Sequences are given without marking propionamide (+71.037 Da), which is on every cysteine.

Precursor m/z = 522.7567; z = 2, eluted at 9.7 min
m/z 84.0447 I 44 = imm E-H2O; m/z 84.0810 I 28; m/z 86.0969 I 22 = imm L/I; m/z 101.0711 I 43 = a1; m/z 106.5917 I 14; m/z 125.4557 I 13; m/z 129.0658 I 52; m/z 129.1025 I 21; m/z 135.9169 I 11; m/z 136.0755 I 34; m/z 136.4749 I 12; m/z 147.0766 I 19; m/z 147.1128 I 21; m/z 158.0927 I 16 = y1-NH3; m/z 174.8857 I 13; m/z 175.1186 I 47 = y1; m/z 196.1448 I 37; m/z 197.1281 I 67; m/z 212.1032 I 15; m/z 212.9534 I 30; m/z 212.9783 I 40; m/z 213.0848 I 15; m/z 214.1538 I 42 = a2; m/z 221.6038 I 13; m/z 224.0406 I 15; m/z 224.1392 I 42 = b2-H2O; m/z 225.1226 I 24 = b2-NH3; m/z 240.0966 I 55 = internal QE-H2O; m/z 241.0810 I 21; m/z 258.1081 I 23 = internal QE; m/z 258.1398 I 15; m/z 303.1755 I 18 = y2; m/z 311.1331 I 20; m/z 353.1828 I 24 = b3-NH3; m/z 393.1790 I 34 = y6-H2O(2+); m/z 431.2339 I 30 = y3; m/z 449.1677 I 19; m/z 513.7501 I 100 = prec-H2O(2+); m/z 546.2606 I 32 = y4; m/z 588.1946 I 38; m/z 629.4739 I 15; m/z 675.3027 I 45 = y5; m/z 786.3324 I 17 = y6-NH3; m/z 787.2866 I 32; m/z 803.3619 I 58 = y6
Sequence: QLQEDQQR 99%
Formula: C41H69N15O17
Precursor mass error: -0.7 ppm
Explained intensity: 53%
Bond coverage: 6 of 7
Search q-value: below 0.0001
Organism: Bos taurus
Order taken from the database: Q1-L2

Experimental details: Sample origin: Bos taurus. Sample conditions: strain: German Holstein; material: kidney cortex and medulla; medium: total mixed ration, 15% crude protein. Digestion was done with trypsin. Instrument of acquisition: Q Exactive HF.